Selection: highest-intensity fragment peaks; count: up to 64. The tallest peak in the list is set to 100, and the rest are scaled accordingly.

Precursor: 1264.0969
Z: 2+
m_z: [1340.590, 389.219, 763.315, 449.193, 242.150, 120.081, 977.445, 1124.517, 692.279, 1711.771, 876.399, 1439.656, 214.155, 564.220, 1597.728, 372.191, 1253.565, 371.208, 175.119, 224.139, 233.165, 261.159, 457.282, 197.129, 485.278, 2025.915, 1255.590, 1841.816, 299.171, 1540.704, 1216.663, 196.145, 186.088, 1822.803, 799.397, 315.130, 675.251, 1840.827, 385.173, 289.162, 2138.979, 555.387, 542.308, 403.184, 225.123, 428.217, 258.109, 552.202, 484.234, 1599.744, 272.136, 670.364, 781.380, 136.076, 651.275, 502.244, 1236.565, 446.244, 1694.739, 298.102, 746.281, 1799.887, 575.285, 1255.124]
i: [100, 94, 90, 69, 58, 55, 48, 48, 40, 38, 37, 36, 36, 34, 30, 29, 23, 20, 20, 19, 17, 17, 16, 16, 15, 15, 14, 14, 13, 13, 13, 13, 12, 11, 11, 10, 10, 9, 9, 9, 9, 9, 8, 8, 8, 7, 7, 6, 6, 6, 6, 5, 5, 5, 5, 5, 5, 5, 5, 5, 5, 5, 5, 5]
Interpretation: QLFIGQENGTVSEFTLAQDC[+57.0215]NR - 99%
Cleavages seen: 18 of 21
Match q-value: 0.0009
From protein: SFRICE_017831 (LOC118273340, A0A2H1VNR4)
Residues: 90-111
Species: Spodoptera frugiperda
Precursor neutral mass: 2526.179 Da
Fragment assignments: y1+ +R (175.119) | y2+ +N (289.162) | y3+ +C[+57.0215] (449.193) | y4+ +D (564.220) | y5+ +Q (692.279) | y6+ +A (763.315) | y7+ +L (876.399) | y8+ +T (977.445) | y9+ +F (1124.517) | y10+ +E (1253.565) | y11+ +S (1340.590) | y12+ +V (1439.656) | y13+ +T (1540.704) | y14+ +G (1597.728) | y15+ +N (1711.771) | y16+ +E (1840.827) | y19+ +IGQ (2138.979) | b2+ +QL (242.150) | b3+ +F (389.219) | y2-NH3+ (272.136) | y5-NH3+ (675.251) | y15-NH3+ (1694.739) | y16-H2O+ (1822.803) | b2-H2O+ (224.139) | b2-NH3+ (225.123) | b3-H2O+ (371.208) | b3-NH3+ (372.191) | b4-NH3+ (485.278) | b7-NH3+ (799.397) | a2+ (214.155) | p-NH3++ (1255.590) | GQ internal (186.088) | LF-CO internal (233.165) | QE internal (258.109) | LF internal (261.159) | IGQ internal (299.171) | GQE internal (315.130) | IGQE internal (428.217) | FIGQ internal (446.244) | F immonium (120.081) | y16+ isotope (1841.816)

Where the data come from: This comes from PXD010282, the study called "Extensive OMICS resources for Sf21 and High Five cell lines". Species in the dataset: Spodoptera frugiperda and Trichoplusia ni. The sample: strain: Sf21; material: cells; extract: tryptic peptides, high pH reversed-phase prefractionated; method: MaxQuant Andromeda peak list, HCD FTMS. The protease used was trypsin. Fragments with a clear isotope pattern were recalculated as singly charged ions.